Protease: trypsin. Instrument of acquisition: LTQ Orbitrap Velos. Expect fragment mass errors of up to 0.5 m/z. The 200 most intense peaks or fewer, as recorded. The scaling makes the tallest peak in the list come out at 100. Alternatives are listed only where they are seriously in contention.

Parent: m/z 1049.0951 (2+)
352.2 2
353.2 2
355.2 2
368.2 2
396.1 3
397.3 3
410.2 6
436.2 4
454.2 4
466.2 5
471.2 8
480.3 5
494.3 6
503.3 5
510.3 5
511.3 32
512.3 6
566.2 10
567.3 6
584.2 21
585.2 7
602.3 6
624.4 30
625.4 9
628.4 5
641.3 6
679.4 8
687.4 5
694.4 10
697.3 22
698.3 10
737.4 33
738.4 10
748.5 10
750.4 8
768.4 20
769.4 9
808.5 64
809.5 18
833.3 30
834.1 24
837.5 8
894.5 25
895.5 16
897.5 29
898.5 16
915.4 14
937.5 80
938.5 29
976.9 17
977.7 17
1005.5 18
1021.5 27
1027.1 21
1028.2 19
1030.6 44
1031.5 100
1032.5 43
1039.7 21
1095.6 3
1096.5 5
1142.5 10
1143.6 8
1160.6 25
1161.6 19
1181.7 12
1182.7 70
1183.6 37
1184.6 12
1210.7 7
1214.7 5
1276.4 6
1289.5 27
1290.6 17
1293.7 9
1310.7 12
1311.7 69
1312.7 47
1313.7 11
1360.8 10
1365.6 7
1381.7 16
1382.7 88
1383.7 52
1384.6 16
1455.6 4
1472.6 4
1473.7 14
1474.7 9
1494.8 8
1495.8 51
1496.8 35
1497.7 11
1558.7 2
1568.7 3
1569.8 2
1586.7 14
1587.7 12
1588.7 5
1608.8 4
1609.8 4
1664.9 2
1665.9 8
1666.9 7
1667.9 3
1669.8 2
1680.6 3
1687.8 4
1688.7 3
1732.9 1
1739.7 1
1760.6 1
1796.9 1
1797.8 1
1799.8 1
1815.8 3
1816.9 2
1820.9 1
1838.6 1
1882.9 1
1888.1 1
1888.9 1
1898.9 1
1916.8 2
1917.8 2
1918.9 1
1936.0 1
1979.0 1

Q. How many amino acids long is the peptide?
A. 20 residues.

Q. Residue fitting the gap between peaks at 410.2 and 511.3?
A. Between the peaks lies a gap of 101.1, matching threonine (T), for which the residue mass is 101.0.

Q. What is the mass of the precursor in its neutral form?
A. The expression (m/z − 1.00728) × 2 evaluates to 2096.176 Da.

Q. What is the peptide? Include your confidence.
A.
  SGGTEGLLAEK[+4.0251]LEALITQTR[+6.0201], 99%

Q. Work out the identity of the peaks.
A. 410.2 is y(3), 471.2 is b(6)-H2O, 494.3 is y(4)-NH3, 511.3 is y(4), 512.3 is y(4) M+1, 584.2 is b(7)-H2O, 602.3 is b(7), 624.4 is y(5), 625.4 is y(5) M+1, 687.4 is a(8), 697.3 is b(8)-H2O, 698.3 is b(8)-H2O M+1, 737.4 is y(6), 738.4 is y(6) M+1, 748.5 is y(13)++, 768.4 is b(9)-H2O, 769.4 is b(9)-H2O M+1, 808.5 is y(7), 809.5 is y(7) M+1, 915.4 is b(10), 937.5 is y(8), 938.5 is y(8) M+1, 1005.5 is y(19)++, 1142.5 is b(12)-H2O, 1160.6 is b(12), 1161.6 is b(12) M+1, 1182.7 is y(10), 1183.6 is y(10) M+1, 1289.5 is b(13), 1290.6 is b(13) M+1, 1293.7 is y(11)-H2O, 1311.7 is y(11), 1312.7 is y(11) M+1, 1382.7 is y(12), 1383.7 is y(12) M+1, 1473.7 is b(15), 1474.7 is b(15) M+1, 1495.8 is y(13), 1496.8 is y(13) M+1, 1586.7 is b(16), 1587.7 is b(16) M+1, 1608.8 is y(14), 1609.8 is y(14) M+1, 1665.9 is y(15), 1666.9 is y(15) M+1, 1669.8 is b(17)-H2O, 1687.8 is b(17), 1688.7 is b(17) M+1, 1815.8 is b(18), 1816.9 is b(18) M+1